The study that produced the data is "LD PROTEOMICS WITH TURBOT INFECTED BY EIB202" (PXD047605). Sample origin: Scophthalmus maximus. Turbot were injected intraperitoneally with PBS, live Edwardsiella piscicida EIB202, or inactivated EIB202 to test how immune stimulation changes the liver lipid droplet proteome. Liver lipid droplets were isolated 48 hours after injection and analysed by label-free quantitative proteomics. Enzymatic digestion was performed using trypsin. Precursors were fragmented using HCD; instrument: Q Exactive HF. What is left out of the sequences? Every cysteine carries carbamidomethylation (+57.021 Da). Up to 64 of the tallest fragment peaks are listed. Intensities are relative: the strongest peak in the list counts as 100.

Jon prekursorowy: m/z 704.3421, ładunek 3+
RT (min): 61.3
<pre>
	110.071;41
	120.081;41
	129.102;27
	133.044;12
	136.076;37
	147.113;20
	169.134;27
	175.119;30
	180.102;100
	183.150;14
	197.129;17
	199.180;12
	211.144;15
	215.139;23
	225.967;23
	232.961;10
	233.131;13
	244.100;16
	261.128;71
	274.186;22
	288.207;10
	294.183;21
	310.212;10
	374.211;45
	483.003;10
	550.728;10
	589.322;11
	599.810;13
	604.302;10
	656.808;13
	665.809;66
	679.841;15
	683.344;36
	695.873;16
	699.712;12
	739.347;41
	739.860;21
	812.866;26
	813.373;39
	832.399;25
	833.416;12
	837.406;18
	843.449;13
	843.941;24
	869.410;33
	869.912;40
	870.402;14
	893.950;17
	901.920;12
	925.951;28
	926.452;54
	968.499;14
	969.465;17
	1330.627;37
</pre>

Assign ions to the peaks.
175.119 is y1 +R; 274.186 is y2 +V; 832.399 is y6; 969.465 is y7 +H; 1330.627 is y10 +PYT; 665.809 is y10^2; 739.347 is y11^2 +F; 812.866 is y12^2 +M[Oxidation]; 869.410 is y13^2 +L; 925.951 is y14^2 +I; 261.128 is b2 +LM[Oxidation]; 374.211 is b3 +I; 656.808 is y10-18^2; 837.406 is y13-64^2; 893.950 is y14-64^2; 197.129 is b2-64; 310.212 is b3-64; 233.131 is a2; 110.071 is imm. H; 120.081 is imm. F; 136.076 is imm. Y; 813.373 is y12^2+i; 869.912 is y13^2+i; 926.452 is y14^2+i

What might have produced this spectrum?
LM[Oxidation]ILM[Oxidation]FPYTHQDWEVR (prob. 99%)

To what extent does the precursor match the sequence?
theoretical_mz=704.3411; error=+1.4 ppm.